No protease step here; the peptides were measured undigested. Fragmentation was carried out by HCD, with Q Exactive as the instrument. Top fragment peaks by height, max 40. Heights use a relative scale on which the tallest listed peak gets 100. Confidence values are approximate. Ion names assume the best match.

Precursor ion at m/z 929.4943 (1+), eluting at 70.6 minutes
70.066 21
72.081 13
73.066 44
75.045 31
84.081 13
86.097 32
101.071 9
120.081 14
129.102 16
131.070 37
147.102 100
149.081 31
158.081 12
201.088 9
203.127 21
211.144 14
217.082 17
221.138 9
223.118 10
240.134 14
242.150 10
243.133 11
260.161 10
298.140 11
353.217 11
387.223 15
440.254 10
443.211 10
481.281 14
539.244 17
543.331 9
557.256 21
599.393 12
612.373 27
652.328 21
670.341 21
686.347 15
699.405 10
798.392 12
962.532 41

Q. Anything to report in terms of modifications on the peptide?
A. No reportable modification.

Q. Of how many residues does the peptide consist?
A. 9 residues long.

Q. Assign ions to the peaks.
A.
70.07 → imm(P)
86.10 → imm(L/I)
101.07 → imm(Q)
240.13 → internal PAA
242.15 → y2-H2O
260.16 → y2
353.22 → internal PAAL
481.28 → internal PAALQ
539.24 → b6-H2O
557.26 → b6
612.37 → y6
652.33 → b7-H2O
670.34 → b7
699.41 → y7

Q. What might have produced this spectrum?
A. TESPAALQL
Confidence: secure, 99%

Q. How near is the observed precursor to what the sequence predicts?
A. The error is +0.5 ppm relative to the theoretical m/z of 929.4938.

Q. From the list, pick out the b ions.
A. b6 and b7.